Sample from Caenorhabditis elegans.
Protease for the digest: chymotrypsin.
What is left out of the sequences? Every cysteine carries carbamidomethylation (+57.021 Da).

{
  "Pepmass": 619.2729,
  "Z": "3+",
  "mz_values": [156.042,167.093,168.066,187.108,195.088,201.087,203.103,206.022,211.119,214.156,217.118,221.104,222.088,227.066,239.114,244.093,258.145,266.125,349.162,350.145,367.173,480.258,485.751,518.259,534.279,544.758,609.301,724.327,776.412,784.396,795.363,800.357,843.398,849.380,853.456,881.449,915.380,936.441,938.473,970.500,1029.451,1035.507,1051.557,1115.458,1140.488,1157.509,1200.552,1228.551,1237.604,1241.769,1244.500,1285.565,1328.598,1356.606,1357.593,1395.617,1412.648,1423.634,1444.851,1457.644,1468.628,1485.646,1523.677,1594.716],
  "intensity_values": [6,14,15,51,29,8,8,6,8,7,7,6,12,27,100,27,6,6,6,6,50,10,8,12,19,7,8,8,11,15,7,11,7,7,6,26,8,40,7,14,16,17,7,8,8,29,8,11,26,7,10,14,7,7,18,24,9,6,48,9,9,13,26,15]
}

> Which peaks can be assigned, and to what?
b2 +TH 239.114
b3 +Q 367.173
b4 +L 480.258
b5 +E 609.301
b6 +D 724.327
b7 +A 795.363
b12 1395.617
b13 +Q 1523.677
b14 +A 1594.716
y2-H2O 244.093
y8-NH3 915.380
y10-NH3 1115.458
y14-H2O^2+ 800.357
b2-H2O 221.104
b3-H2O 349.162
b3-NH3 350.145
a2 211.119

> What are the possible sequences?
* THQLEDAEERADQAEN (near certain)

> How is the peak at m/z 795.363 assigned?
m/z: 795.363 | Ion: b7 | Description: the first 7 residues (THQLEDA), charge 1+

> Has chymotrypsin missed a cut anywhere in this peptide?
The enzyme failed to cut after L4, giving a count of 1.